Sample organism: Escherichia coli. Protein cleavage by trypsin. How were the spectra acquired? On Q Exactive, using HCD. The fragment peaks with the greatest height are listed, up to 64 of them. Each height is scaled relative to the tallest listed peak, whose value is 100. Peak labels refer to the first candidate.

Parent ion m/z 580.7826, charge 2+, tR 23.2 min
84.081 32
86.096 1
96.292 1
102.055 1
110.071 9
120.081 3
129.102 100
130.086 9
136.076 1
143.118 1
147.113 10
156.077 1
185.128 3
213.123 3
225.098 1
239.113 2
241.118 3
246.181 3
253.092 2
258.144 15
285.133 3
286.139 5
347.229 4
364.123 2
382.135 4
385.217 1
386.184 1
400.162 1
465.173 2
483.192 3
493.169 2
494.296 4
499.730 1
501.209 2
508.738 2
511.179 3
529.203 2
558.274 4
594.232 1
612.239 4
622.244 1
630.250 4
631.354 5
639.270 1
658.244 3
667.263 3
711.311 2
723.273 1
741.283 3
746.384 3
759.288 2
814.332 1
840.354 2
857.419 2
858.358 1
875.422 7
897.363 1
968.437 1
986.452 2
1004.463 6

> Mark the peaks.
147.11 is y1, 246.18 is y2, 347.23 is y3, 494.30 is y4, 631.35 is y5, 746.38 is y6, 875.42 is y7, 1004.46 is y8, 286.14 is b2, 667.26 is b5, 814.33 is b6, 130.09 is y1-NH3, 857.42 is y7-H2O, 986.45 is y8-H2O, 897.36 is b7-H2O, 129.10 is a1, 258.14 is a2, 639.27 is a5, 225.10 is int DH-CO, 253.09 is int DH, 285.13 is int HF, 364.12 is int EDH-H2O, 382.14 is int EDH, 386.18 is int HFT, 400.16 is int DHF, 501.21 is int DHFT, 511.18 is int EEDH, 529.20 is int EDHF, 84.08 is Imm-K-NH3, 102.06 is Imm-E, 110.07 is Imm-H, 120.08 is Imm-F

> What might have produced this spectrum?
#1 [+57.0215]-VEEDHFTVK, probability 85%

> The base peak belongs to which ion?
m/z 129.102: a1, the first residue (V), charge 1+, minus CO.

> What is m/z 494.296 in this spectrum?
m/z 494.296 represents y4, namely the last 4 residues (FTVK), charge 1+.